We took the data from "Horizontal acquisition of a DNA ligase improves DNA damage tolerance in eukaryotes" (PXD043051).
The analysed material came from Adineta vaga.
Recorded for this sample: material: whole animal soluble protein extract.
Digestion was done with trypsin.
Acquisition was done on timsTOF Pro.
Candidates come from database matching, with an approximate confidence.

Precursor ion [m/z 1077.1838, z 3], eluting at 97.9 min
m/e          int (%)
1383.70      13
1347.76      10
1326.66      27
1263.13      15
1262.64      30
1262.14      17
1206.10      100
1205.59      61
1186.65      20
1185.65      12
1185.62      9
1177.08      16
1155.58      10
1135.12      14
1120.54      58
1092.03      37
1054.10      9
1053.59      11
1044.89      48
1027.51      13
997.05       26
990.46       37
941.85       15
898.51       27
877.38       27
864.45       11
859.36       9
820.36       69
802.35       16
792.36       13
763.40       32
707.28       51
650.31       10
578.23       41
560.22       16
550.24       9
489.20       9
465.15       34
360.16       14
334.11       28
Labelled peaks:
y22++ iso1	1206.10
b7	820.36
y22++	1205.59
y20++	1120.54
b6	707.28
b5	578.23
y19++	1092.03
b9	990.46
b4	465.15
y23++ iso1	1262.64
b3	334.11
b8	877.38
y24++	1326.66
y23++	1262.14
y21++	1177.08
b7-H2O	802.35
b5-H2O	560.22
internal DMI	360.16
a7	792.36
y18++	1027.51
internal DMIE	489.20
a5	550.24
b8-H2O	859.36
Putative peptide: SMDMIELGIGEAQVMMQLGNHLQNLEAEK
Match confidence: fairly high
PTMs: none | Formula: C135H225N37O46S4 | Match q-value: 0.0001 | Measured neutral mass: 3228.530 Da